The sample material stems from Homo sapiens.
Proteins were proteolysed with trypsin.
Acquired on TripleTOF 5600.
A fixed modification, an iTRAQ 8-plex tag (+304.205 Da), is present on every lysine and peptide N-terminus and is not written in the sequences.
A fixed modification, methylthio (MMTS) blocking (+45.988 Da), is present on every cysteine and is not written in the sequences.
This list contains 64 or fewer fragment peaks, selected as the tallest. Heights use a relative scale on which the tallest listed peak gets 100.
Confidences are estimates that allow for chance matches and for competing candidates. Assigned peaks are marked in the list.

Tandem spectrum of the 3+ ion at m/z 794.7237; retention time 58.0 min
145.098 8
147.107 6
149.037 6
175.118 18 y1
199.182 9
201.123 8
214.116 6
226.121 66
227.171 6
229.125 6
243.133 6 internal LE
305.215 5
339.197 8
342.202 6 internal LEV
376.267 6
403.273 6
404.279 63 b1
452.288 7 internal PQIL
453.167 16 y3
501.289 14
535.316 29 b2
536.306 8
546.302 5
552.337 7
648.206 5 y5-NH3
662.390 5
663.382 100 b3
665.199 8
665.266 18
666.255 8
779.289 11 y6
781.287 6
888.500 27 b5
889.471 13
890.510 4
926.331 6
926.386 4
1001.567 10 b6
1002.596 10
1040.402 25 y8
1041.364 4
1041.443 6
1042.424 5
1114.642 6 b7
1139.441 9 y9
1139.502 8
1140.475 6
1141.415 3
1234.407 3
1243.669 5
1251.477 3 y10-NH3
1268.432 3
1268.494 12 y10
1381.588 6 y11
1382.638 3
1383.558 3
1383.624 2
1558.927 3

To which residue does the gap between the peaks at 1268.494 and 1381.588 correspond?
It works out to 113.094, which fits leucine or isoleucine (L/I) (residue mass 113.084).

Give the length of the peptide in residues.
Its length is 17 residues.

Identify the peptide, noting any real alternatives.
VMQPQILEVNFNPDCER (confidence 99%)

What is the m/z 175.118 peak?
m/z 175.118 is identified as y1, representing the last residue (R), charge 1+.

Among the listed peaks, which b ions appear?
b1, b2, b3, b5, b6 and b7.

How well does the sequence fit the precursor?
Referenced to the computed m/z of 794.7234, the error is +0.3 ppm.

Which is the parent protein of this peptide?
Tubulin--tyrosine ligase-like protein 12 (TTLL12, Q14166), residues 598 to 614.